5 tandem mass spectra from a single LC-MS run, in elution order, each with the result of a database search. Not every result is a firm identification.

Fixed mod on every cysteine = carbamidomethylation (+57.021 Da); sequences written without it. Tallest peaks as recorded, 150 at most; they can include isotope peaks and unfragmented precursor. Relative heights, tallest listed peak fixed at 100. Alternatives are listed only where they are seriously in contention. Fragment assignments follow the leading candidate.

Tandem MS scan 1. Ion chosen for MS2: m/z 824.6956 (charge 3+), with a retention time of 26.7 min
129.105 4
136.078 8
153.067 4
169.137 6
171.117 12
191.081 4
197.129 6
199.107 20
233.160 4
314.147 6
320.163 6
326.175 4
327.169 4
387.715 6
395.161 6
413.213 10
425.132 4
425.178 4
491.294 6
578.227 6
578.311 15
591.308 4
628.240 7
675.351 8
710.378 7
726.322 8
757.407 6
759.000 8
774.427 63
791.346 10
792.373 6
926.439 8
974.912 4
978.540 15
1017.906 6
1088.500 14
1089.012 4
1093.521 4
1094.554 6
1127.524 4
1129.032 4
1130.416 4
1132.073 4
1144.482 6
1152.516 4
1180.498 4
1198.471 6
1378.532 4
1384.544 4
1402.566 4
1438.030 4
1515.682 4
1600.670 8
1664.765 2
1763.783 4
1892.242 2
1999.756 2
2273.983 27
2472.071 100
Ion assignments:
578.311: y5
774.427: y7
387.715: y7 2+
978.540: y9
974.912: y17 2+
2273.983: y20
199.107: b2
710.378: b7
757.407: y7-NH3
1763.783: y16-H3PO4
1088.500: y20-H3PO4 2+
1152.516: b11-H3PO4
1600.670: b15-H3PO4
2472.071: precursor
Interpretation: TPPVESVES[Phospho]EDEDGFPVSESKK (prob. 70%); or TPPVES[Phospho]VESEDEDGFPVSESKK (prob. 15%)
Too few site-determining ions to place the modification firmly.

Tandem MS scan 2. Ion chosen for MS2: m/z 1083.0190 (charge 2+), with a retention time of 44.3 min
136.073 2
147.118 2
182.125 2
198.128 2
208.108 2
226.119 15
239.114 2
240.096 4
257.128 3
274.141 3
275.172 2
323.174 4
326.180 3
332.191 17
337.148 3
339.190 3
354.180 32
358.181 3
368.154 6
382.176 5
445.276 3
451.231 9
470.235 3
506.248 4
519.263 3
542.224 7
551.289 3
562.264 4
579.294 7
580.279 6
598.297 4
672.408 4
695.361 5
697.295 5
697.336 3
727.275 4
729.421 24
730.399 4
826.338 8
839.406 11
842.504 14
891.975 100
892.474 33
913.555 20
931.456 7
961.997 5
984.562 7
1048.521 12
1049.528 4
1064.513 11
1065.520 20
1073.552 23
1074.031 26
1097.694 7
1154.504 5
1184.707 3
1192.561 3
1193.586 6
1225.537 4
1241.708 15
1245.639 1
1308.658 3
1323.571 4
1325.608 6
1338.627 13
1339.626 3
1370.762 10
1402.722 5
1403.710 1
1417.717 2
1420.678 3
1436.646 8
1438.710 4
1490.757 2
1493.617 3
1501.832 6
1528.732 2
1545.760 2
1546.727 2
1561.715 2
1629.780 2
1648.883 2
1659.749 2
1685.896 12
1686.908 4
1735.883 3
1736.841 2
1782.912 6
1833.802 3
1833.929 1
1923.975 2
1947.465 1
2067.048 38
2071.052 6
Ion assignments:
275.172: y2
332.191: y3
445.276: y4
672.408: y6
729.421: y7
842.504: y8
913.555: y9
1184.707: y12
1241.708: y13
1370.762: y14
1501.832: y15
1685.896: y17
1782.912: y18
891.975: y18 2+
1493.617: b16
961.997: y20-H3PO4 2+
382.176: b5-H3PO4
697.295: b8-H3PO4
826.338: b9-H3PO4
1154.504: b13-H3PO4
1225.537: b14-H3PO4
1338.627: b15-H3PO4
1735.883: b19-H3PO4
1074.031: precursor-H2O 2+
542.224: internal PPSME
892.474: y18 2+ M+1
1339.626: b15-H3PO4 M+1
1686.908: y17 M+1
Interpretation: SGS[Phospho]APPSMEGSLAALGNLIGQK (prob. 50%); or S[Phospho]GSAPPSMEGSLAALGNLIGQK (prob. 50%)
Too few site-determining ions to place the modification firmly.

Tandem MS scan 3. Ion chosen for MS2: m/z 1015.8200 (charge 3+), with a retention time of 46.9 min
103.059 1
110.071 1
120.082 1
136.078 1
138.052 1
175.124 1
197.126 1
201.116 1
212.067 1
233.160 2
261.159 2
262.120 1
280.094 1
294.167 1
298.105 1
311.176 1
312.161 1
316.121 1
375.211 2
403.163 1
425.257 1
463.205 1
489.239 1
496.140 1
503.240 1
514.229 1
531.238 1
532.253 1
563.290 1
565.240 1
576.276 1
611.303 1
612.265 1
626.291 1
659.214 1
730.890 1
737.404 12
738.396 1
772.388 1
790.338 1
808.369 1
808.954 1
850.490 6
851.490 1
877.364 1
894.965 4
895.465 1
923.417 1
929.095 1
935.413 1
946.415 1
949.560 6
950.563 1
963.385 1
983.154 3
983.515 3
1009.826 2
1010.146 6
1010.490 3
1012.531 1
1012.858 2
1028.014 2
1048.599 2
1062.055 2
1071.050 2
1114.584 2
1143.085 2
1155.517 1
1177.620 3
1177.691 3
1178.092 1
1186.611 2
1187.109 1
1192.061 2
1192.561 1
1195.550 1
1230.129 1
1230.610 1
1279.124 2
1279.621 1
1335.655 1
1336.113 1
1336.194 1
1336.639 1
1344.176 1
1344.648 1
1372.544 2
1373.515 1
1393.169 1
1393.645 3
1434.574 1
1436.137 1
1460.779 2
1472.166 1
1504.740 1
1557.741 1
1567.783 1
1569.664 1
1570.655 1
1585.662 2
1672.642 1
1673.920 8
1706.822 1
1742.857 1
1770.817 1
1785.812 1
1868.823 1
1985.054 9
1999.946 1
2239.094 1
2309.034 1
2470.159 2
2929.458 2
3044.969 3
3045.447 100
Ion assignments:
425.257: y3
737.404: y6
850.490: y7
949.560: y8
1177.691: y10
1460.779: y13
730.890: y13 2+
808.954: y14 2+
1673.920: y15
894.965: y16 2+
1985.054: y18
2239.094: y20
1192.061: y22 2+
2470.159: y23
1279.124: y24 2+
1336.113: y25 2+
1393.169: y26 2+
929.095: y26 3+
261.159: b2
489.239: b4
576.276: b5
1372.544: b13
1585.662: b15
877.364: b17 2+
2309.034: b22
294.167: y2-H2O
312.161: y5-NH3 2+
1071.050: y20-H3PO4 2+
1114.584: y21-H3PO4 2+
1143.085: y22-H3PO4 2+
1186.611: y23-H3PO4 2+
1230.129: y24-H3PO4 2+
1344.176: y26-H3PO4 2+
790.338: b8-NH3
1770.817: b18-H3PO4
233.160: a2
983.154: precursor-H3PO4 3+
1009.826: precursor-H2O 3+
1010.146: precursor-NH3 3+
3045.447: precursor
563.290: internal PNTLH
611.303: internal PADEVV
110.071: imm H
120.082: imm F
851.490: y7 M+1
895.465: y16 2+ M+1
950.563: y8 M+1
1010.490: precursor-NH3 3+ M+1
1187.109: y23-H3PO4 2+ M+1
1192.561: y22 2+ M+1
1279.621: y24 2+ M+1
Interpretation: IFNNSSGSSS[Phospho]PVDGRPADEVVLPNTLHR (prob. 65%); or IFNNSSGSS[Phospho]SPVDGRPADEVVLPNTLHR (prob. 25%)
Too few site-determining ions to place the modification firmly.

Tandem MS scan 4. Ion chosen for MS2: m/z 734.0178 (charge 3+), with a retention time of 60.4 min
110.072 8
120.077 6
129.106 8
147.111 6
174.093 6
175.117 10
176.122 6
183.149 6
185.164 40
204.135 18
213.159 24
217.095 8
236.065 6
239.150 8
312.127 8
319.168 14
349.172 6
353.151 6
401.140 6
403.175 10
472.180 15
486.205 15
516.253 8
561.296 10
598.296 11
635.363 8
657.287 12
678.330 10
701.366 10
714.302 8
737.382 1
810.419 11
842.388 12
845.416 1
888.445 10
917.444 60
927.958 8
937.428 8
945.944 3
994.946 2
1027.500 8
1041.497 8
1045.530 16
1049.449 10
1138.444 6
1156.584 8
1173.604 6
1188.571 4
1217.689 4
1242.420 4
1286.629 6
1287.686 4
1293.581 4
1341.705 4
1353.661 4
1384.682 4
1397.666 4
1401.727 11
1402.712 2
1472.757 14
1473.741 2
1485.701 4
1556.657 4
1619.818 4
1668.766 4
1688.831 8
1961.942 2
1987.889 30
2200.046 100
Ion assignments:
147.111: y1
204.135: y2
319.168: y3
561.296: y5
917.444: y8
1045.530: y9
1173.604: y10
1401.727: y12
701.366: y12 2+
1472.757: y13
1619.818: y14
810.419: y14 2+
937.428: y16 2+
1987.889: y17
213.159: b2
1156.584: y10-NH3
1384.682: y12-NH3
1688.831: y15-H2O
845.416: y15-NH3 2+
888.445: y16-H3PO4 2+
185.164: a2
2200.046: precursor
486.205: internal PQME
Interpretation: LVNS[Phospho]SFADLQKPQMELDGK (prob. 65%); or LVNSS[Phospho]FADLQKPQMELDGK (prob. 30%)
Too few site-determining ions to place the modification firmly.

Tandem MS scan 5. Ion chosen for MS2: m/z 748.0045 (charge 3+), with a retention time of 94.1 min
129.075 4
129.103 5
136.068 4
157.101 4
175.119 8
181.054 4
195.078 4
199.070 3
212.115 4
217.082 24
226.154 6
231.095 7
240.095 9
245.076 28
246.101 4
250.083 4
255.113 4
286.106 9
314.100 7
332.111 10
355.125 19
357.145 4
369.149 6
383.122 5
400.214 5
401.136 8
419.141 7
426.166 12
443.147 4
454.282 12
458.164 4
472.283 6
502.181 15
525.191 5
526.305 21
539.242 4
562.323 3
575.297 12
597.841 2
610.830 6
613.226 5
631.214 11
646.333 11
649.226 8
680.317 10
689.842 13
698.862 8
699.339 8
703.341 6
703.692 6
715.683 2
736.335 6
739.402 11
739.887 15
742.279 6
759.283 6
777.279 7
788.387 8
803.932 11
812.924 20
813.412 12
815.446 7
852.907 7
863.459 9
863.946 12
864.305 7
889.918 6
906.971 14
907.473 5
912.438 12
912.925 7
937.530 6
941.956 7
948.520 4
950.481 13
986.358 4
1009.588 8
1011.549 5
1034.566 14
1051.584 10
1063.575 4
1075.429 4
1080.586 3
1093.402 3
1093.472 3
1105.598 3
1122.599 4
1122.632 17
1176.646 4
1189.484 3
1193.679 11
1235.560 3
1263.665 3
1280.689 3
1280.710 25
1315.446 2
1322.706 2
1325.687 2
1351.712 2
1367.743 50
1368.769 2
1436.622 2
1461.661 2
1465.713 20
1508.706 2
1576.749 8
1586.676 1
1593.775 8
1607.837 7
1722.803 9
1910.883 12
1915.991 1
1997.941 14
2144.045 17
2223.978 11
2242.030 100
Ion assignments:
175.119: y1
472.283: y4
575.297: y10 2+
646.333: y12 2+
689.842: y13 2+
1465.713: y14
1593.775: y15
1722.803: y16
912.438: y17 2+
1910.883: y18
1997.941: y19
245.076: b2
332.111: b3
419.141: b4
649.226: b6
777.279: b7
864.305: b8
454.282: y4-H2O
1051.584: y10-H3PO4
526.305: y10-H3PO4 2+
1122.632: y11-H3PO4
1193.679: y12-H3PO4
1280.710: y13-H3PO4
1367.743: y14-H3PO4
1576.749: y15-NH3
788.387: y15-H2O 2+
812.924: y16-H3PO4 2+
852.907: y16-H2O 2+
863.459: y17-H3PO4 2+
906.971: y18-H3PO4 2+
950.481: y19-H3PO4 2+
314.100: b3-H2O
401.136: b4-H2O
502.181: b5-H2O
631.214: b6-H2O
759.283: b7-H2O
1075.429: b11-H2O
941.956: b19-H3PO4 2+
217.082: a2
231.095: internal TE
907.473: y18-H3PO4 2+ M+1
Interpretation: DESSTEQSSAAPTGS[Phospho]VRPLSR (prob. 45%); or DESSTEQSSAAPT[Phospho]GSVRPLSR (prob. 35%); or DESSTEQSSAAPTGSVRPLS[Phospho]R (prob. 15%)
Too few site-determining ions to place the modification firmly.

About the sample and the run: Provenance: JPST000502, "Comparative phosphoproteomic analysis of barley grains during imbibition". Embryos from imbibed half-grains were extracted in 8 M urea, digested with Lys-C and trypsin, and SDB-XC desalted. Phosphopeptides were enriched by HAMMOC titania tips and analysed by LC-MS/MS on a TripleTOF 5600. Experimental condition: organism: Hordeum vulgare; strain: Golden Promise; material: embryo; extract: phosphopeptide enrichment (HAMMOC, titania). Protease used: trypsin. The mass spectrometer used for acquisition was TripleTOF 5600.